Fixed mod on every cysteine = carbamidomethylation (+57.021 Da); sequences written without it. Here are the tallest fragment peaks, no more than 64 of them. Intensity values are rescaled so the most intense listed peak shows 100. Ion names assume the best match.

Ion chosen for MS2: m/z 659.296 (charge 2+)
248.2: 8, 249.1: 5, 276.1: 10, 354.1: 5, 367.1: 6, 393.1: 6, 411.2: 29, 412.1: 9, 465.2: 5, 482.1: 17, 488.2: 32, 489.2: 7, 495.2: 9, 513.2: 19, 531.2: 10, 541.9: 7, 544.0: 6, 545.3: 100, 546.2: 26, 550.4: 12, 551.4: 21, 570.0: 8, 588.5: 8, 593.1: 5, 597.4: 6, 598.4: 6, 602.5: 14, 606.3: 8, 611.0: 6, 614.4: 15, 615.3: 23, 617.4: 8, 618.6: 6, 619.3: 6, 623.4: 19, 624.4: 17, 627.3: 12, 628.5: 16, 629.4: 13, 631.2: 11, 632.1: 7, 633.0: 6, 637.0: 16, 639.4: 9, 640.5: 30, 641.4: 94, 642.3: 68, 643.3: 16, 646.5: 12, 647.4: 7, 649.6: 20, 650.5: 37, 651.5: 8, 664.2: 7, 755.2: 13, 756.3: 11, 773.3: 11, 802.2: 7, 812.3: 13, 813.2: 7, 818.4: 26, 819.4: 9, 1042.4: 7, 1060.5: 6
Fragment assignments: y2 +TR at 276.1, y4 +PD at 488.2, y5 +G at 545.3, y7 +CL at 818.4, y9 +NQ at 1060.5, b6 at 773.3, b3-H2O at 354.1, b4-H2O at 482.1, b6-H2O at 755.2, b7-H2O at 812.3, precursor-H2O 2+ at 650.5, y4 13C at 489.2, y5 13C at 546.2, y7 13C at 819.4
Top candidate: EQNQCLGPDTR
ID confidence: very strong, 99%
Could also be: nothing close
Formula: C51H84N18O21S; Theoretical neutral mass: 1316.5779 Da; Explained intensity: 31%; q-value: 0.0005; From protein: Protein NDNF (Ndnf, Q8C119); Precursor neutral mass: 1316.577 Da; Stretches of unproven order: E1-Q2, N3-Q4, C5-L6, P8-D9, T10-R11

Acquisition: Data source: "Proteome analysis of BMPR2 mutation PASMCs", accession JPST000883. Source species: Mus musculus. Sample details: material: pulmonary artery smooth muscle cells; genotype: BMPR2 mutant, PERK conditional knockout; treatment: hypoxia. The peptides come from proteins digested with trypsin. MS used: Orbitrap Fusion ETD. Fragment m/z values are accurate only to about 0.5.